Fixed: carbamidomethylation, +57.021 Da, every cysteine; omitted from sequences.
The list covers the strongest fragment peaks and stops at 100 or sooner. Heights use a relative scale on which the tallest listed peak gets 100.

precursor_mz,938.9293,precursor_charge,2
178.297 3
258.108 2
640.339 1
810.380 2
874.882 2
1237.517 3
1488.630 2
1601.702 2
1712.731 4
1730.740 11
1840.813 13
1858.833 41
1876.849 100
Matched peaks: 258.108 = b2, 640.339 = y5, 810.380 = y13++, 1237.517 = b10, 1488.630 = b12, 1601.702 = b13, 1712.731 = b14-H2O, 1730.740 = b14, 1876.849 = parent
Top hit: EQLEEEEEAKHNLEK plus a sodium ion in place of a proton (+21.982 Da), site not determined
Est. probability: 0.40
Other candidates: another sequence or form (0.60)
Measured neutral mass: 1875.844 Da

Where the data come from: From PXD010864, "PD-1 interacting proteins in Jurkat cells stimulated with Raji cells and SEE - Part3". Organism of origin: Homo sapiens. Affinity purification-mass spectrometry of Twin-Strep-tagged PD-1 expressed in Jurkat T cells to define the PD-1 interactome after contact with Raji B cells, with or without PD-L1 and the superantigen SEE. Cells were lysed before or 2 and 5 min after contact, with untagged PD-1 Jurkat cells as specificity controls, in three biological replicates. The runs here are peak lists from data-dependent runs used for spectral library building. Recorded for this sample: strain: Jurkat T cells with Raji B cells; material: cell lysate; extract: Strep-Tactin affinity purification of PD-1 complexes. Enzyme: trypsin. MS used: Orbitrap Fusion Lumos. Peaks come from MaxQuant's processed lists, in which most multiply charged fragments are given as 1+.